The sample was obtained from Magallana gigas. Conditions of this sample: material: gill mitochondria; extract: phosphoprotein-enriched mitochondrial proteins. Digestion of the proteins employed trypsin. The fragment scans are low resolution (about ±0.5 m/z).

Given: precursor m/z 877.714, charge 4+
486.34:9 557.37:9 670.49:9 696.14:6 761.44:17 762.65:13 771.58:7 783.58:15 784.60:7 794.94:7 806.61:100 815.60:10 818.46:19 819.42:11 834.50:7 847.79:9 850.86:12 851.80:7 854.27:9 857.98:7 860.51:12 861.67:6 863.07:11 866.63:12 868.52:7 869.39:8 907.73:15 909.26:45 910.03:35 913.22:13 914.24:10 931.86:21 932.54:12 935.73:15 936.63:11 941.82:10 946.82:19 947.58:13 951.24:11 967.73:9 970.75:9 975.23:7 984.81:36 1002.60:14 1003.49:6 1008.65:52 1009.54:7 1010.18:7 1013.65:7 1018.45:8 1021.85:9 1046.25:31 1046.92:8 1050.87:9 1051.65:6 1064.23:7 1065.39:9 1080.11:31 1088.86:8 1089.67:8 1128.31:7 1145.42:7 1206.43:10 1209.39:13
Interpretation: KQGPEGSNDQITSLDTDRLAQGVTNVLLAITPR [fairly confident]
PTMs: none
Chemical formula: C148H251N45O53
Share of listed intensity explained: 28%
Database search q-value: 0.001
Neutral mass: 3506.827 Da
Stretches of unproven order: K1-D9, Q10-A20, G22-V23, T24-V26, T31-R33
Assigned peaks:
486.34 9 y4
557.37 9 y5
670.49 9 y6
696.14 6 none
761.44 17 none
762.65 13 none
771.58 7 none
783.58 15 y7
784.60 7 y7 iso1
794.94 7 none
806.61 100 none
815.60 10 none
818.46 19 none
819.42 11 none
834.50 7 none
847.79 9 none
850.86 12 none
851.80 7 none
854.27 9 none
857.98 7 none
860.51 12 none
861.67 6 none
863.07 11 none
866.63 12 none
868.52 7 none
869.39 8 none
907.73 15 none
909.26 45 b26 3+
910.03 35 none
913.22 13 b9
914.24 10 none
931.86 21 none
932.54 12 none
935.73 15 none
936.63 11 none
941.82 10 none
946.82 19 none
947.58 13 none
951.24 11 none
967.73 9 none
970.75 9 none
975.23 7 none
984.81 36 b28 3+
1002.60 14 none
1003.49 6 none
1008.65 52 b29 3+
1009.54 7 none
1010.18 7 none
1013.65 7 none
1018.45 8 none
1021.85 9 none
1046.25 31 b30 3+
1046.92 8 none
1050.87 9 none
1051.65 6 none
1064.23 7 b20 2+
1065.39 9 none
1080.11 31 none
1088.86 8 none
1089.67 8 none
1128.31 7 b21 2+
1145.42 7 none
1206.43 10 b23 2+
1209.39 13 none